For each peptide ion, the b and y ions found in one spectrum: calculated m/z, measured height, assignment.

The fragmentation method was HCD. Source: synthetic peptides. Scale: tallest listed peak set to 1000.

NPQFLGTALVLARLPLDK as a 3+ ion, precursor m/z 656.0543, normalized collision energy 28
147.113  113 <y1>, 212.103  81 <b2>, 262.140  60 <y2>, 340.162  176 <b3>, 371.235  178 <y6^2+>, 463.295  17 <y8^2+>, 472.277  92 <y4>, 487.230  79 <b4>,
512.829  23 <y9^2+>, 569.371  43 <y10^2+>, 585.361  22 <y5>, 600.314  33 <b5>, 604.890  78 <y11^2+>, 655.414  231 <y12^2+>, 683.924  1000 <y13^2+>, 740.466  513 <y14^2+>,
741.462  155 <y6>, 812.499  60 <y7>, 814.001  758 <y15^2+>, 878.030  211 <y16^2+>, 925.583  106 <y8>, 926.556  63 <y17^2+>, 1024.651  53 <y9>, 1137.735  14 <y10>

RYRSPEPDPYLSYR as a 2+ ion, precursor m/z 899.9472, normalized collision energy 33
175.119  68 <y1>, 320.172  14 <b2>, 338.182  13 <y2>, 425.214  9 <y3>, 476.273  30 <b3>, 501.244  66 <b8^2+>, 538.298  6 <y4>, 563.305  4 <b4>,
660.358  8 <b5>, 731.360  6 <b12^2+>, 740.365  17 <y12^2+>, 789.400  63 <b6>, 798.414  1000 <y6>, 812.891  10 <b13^2+>, 821.897  124 <y13^2+>, 886.453  11 <b7>,
1001.480  369 <b8>, 1010.494  56 <y8>, 1236.589  19 <y10>, 1323.622  27 <y11>, 1624.775  5 <b13>, 1642.786  5 <y13>

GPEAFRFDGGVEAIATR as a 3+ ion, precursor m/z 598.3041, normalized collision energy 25
155.081  357 <b2>, 175.119  56 <y1>, 230.648  74 <y4^2+>, 266.166  28 <y5^2+>, 276.167  146 <y2>, 284.124  310 <b3>, 329.669  27 <b6^2+>, 330.687  76 <y6^2+>,
347.204  623 <y3>, 355.161  135 <b4>, 380.222  55 <y7^2+>, 403.203  14 <b7^2+>, 437.243  9 <y9^2+>, 460.288  564 <y4>, 460.717  102 <b8^2+>, 489.227  46 <b9^2+>,
502.230  22 <b5>, 517.738  131 <b10^2+>, 531.325  833 <y5>, 567.272  338 <b11^2+>, 568.291  35 <y11^2+>, 631.794  381 <b12^2+>, 646.341  167 <y12^2+>, 658.331  79 <b6>,
660.367  1000 <y6>, 667.312  245 <b13^2+>, 719.875  684 <y13^2+>, 723.854  48 <b14^2+>, 755.394  902 <y14^2+>, 759.436  49 <y7>, 805.399  25 <b7>, 816.457  26 <y8>,
819.915  823 <y15^2+>, 873.479  98 <y9>, 920.426  69 <b8>, 977.448  41 <b9>, 988.506  20 <y10>, 1034.469  268 <b10>, 1133.537  185 <b11>, 1135.574  26 <y11>,
1262.580  34 <b12>, 1333.617  42 <b13>

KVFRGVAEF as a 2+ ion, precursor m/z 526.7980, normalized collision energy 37
166.086  721 <y1>, 228.171  33 <b2>, 295.129  35 <y2>, 344.219  40 <b6^2+>, 379.737  52 <b7^2+>, 444.259  93 <b8^2+>, 588.362  55 <b5>, 678.357  156 <y6>,
687.430  162 <b6>, 758.467  404 <b7>, 825.425  1000 <y7>, 887.510  457 <b8>, 924.494  805 <y8>

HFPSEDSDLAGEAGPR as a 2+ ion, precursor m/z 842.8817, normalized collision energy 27
175.119  15 <y1>, 285.135  652 <b2>, 400.230  26 <y4>, 544.254  14 <y11^2+>, 586.294  22 <y6>, 598.262  12 <b5>, 657.331  17 <y7>, 700.818  123 <y14^2+>,
713.289  14 <b6>, 770.416  58 <y8>, 774.352  182 <y15^2+>, 885.442  13 <y9>, 915.348  12 <b8>, 972.474  43 <y10>, 1087.501  42 <y11>, 1216.544  21 <y12>,
1285.533  10 <b12>, 1303.576  27 <y13>, 1400.629  1000 <y14>, 1547.697  34 <y15>

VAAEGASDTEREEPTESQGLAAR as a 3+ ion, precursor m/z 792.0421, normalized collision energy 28
171.113  538 <b2>, 175.119  55 <y1>, 242.150  242 <b3>, 371.193  81 <b4>, 487.299  98 <y5>, 499.251  39 <b6>, 515.270  169 <y10^2+>, 615.357  37 <y6>,
673.297  51 <b13^2+>, 702.389  94 <y7>, 722.363  78 <y13^2+>, 831.432  64 <y8>, 837.408  220 <y15^2+>, 894.922  142 <y16^2+>, 938.438  574 <y17^2+>, 973.956  209 <y18^2+>,
1002.467  1000 <y19^2+>, 1029.532  169 <y10>, 1066.988  429 <y20^2+>, 1102.507  724 <y21^2+>, 1138.025  139 <y22^2+>, 1345.587  61 <b13>

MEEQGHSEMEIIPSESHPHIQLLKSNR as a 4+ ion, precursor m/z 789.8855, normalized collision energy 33
175.119  205 <y1>, 261.090  97 <b2>, 376.194  97 <y3>, 464.677  41 <b8^2+>, 504.289  117 <y4>, 554.833  42 <y9^2+>, 581.648  190 <y15^3+>, 594.718  113 <b10^2+>,
603.359  227 <y10^2+>, 617.373  65 <y5>, 712.272  67 <b6>, 715.405  136 <y12^2+>, 730.457  62 <y6>, 779.926  66 <y13^2+>, 799.304  88 <b7>, 823.442  227 <y14^2+>,
858.516  151 <y7>, 871.968  1000 <y15^2+>, 928.346  185 <b8>, 928.510  56 <y16^2+>, 971.600  132 <y8>, 1049.574  33 <y18^2+>, 1059.387  89 <b9>, 1108.659  77 <y9>,
1188.430  547 <b10>, 1205.711  612 <y10>, 1301.514  274 <b11>, 1414.598  53 <b12>

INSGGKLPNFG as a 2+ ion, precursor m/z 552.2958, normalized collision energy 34
223.108  449 <y2>, 228.134  747 <b2>, 315.166  125 <b3>, 337.151  74 <y3>, 372.188  15 <b4>, 429.209  23 <b5>, 434.203  1000 <y4>, 547.287  220 <y5>,
557.304  438 <b6>, 670.388  147 <b7>, 675.382  44 <y6>, 732.404  125 <y7>, 789.425  254 <y8>, 876.457  481 <y9>, 881.484  108 <b9>, 990.500  196 <y10>